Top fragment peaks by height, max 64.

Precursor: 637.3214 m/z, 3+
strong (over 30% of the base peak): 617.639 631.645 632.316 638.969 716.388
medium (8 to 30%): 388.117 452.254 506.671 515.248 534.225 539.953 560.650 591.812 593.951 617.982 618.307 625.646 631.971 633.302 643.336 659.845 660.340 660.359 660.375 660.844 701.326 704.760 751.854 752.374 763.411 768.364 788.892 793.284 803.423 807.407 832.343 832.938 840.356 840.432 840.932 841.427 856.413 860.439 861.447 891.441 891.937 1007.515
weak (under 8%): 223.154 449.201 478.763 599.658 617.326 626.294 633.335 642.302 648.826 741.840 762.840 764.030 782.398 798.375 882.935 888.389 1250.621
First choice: KAEDAKPYFGSPETITR (0.90)
Monoisotopic mass: 1908.9581 Da | Error: -8.2 ppm | Precursor neutral mass: 1908.942 Da
What each peak is:
- b5, 515.248
- parent-NH3+++, 631.645
- b6, 643.336
- y6, 716.388
- y14-H2O++, 782.398
- y7, 803.423
- y8, 860.439
- y16-NH3++, 882.935
- y16++, 891.441
- y16++ M+1, 891.937
- y9, 1007.515
- y11-NH3, 1250.621

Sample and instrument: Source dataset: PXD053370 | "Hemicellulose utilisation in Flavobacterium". Sample species: Flavobacterium sp. F52. Whole-cell proteomics of Flavobacterium strains grown on xyloglucan versus glucose as sole carbon source to identify the machinery for xyloglucan utilisation. Triplicate cultures were compared by label-free quantification, revealing an induced polysaccharide utilisation locus (XyGUL). Conditions of this sample: strain: DSM2064 (UW101); material: whole cells; medium: minimal A medium with glucose. enzyme=trypsin. MS used: Orbitrap Fusion.